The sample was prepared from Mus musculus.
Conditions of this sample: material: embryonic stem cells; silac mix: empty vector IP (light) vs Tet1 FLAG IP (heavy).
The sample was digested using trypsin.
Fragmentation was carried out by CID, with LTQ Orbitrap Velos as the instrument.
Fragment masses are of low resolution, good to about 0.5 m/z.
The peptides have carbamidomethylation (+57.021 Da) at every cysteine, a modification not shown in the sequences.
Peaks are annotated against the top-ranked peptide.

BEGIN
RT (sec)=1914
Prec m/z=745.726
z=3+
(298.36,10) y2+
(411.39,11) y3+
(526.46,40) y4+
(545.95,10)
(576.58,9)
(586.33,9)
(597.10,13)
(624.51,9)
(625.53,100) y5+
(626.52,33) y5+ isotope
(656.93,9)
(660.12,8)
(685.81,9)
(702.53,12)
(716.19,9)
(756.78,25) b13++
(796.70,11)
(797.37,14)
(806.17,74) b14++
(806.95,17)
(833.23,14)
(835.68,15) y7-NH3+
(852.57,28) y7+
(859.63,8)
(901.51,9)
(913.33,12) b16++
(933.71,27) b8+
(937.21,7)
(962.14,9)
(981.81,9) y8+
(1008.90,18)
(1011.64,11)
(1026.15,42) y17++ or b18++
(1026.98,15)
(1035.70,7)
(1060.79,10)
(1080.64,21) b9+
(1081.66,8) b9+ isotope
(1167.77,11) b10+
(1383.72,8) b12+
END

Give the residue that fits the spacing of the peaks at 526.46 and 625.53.
The gap comes to 99.07. The residue that fits is valine (V), residue mass 99.07.

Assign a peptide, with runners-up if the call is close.
1. AIEYVHGYFSSEQVVDLLR[+10.0083] [near certain]

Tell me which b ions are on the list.
b8, b9, b10, b12, b13, b14 and b16.

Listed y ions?
y2, y3, y4, y5, y7 and y8.

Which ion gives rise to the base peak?
m/z 625.53 = y5+; the last 5 residues (VDLLR), charge 1+.